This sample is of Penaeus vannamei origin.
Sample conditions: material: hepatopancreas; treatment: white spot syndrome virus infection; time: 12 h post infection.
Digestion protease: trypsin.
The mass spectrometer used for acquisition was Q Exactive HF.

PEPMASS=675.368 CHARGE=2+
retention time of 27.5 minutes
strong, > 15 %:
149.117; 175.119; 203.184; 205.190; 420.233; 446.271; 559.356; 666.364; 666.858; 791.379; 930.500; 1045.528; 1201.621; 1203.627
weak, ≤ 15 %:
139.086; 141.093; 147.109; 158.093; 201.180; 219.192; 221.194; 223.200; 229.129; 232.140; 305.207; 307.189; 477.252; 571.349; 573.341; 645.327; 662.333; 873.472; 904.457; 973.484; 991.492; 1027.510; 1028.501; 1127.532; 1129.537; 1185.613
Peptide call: [+304.2054]-DGGQEISLAR, 99%
Formula: C49[13C]7H96N17[15N]O20; Monoisotopic mass: 1348.7253 Da; Explained intensity: 50%; Cleavages seen: 7 of 9; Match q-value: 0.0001; Neutral mass: 1348.721 Da; Peptide ends: one end was not made by the enzyme; Order not shown by the fragments: G3-Q4, L8-A9
Peaks accounted for: 158.093 (y1-NH3) | 175.119 (y1) | 229.129 (y2-NH3) | 420.233 (b1) | 446.271 (y4) | 477.252 (b2) | 559.356 (y5) | 645.327 (b4-NH3) | 662.333 (b4) | 666.364 (p-H2O++) | 666.858 (p-NH3++) | 791.379 (b5) | 873.472 (y8) | 904.457 (b6) | 930.500 (y9) | 973.484 (b7-H2O) | 991.492 (b7)